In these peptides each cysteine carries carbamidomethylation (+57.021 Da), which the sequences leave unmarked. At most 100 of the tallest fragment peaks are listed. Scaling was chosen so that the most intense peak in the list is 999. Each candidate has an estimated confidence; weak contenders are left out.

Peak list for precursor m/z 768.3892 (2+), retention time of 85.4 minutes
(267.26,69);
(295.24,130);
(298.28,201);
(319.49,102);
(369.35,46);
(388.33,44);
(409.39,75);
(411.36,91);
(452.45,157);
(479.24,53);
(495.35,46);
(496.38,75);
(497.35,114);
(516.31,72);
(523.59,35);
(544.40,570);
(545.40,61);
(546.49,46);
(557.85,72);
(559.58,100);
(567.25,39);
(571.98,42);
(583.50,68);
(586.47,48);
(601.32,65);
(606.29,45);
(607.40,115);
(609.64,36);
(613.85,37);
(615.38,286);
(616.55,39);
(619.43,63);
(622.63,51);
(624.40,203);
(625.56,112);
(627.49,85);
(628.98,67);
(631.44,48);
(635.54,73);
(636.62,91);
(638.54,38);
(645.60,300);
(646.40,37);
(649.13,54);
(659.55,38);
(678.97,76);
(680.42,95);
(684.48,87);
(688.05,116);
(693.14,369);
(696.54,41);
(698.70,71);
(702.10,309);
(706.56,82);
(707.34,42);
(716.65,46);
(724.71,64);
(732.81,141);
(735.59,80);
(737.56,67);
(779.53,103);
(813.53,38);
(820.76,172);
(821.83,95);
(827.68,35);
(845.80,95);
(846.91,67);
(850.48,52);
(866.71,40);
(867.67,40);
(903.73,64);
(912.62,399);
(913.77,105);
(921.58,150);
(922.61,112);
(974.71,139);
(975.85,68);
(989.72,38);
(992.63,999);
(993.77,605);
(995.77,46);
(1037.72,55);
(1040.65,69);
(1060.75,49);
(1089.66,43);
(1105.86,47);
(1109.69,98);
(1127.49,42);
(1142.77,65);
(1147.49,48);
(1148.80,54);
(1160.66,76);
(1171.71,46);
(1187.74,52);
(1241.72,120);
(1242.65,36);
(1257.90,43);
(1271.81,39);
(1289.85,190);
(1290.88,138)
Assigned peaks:
267.26 a2
295.24 b2
409.39 b3
479.24 b4-NH3
496.38 b4
544.40 y5
545.40 y5 M+1
607.40 b5-NH3
615.38 y6
616.55 y6 M+1
624.40 b5
645.60 b12++
693.14 b13-H2O++
702.10 b13++
912.62 y9
913.77 y9 M+1
921.58 b8
922.61 b8 M+1
992.63 b9
993.77 b9 M+1
1040.65 y10
1089.66 b10
1109.69 y11-H2O
1142.77 b11-H2O
1160.66 b11
1241.72 y12
1242.65 y12 M+1
1271.81 b12-H2O
1289.85 b12
1290.88 b12 M+1
Top hit: FFNSKPVTAPAELD - 99%
PTMs: none
Elemental formula: C71H106N16O22
Precursor error: -1.9 ppm
Intensity explained: 55%
Bonds covered: 10 of 13
Organism: Drosophila melanogaster
Neutral mass: 1534.764 Da
Specificity: one end was not made by the enzyme

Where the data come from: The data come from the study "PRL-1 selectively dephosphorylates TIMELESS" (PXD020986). Source species: Drosophila melanogaster. Proteins were subjected to digestion with trypsin. Instrument: LTQ Orbitrap Elite; fragmentation: CID. The fragment scans are low resolution (about ±0.5 m/z).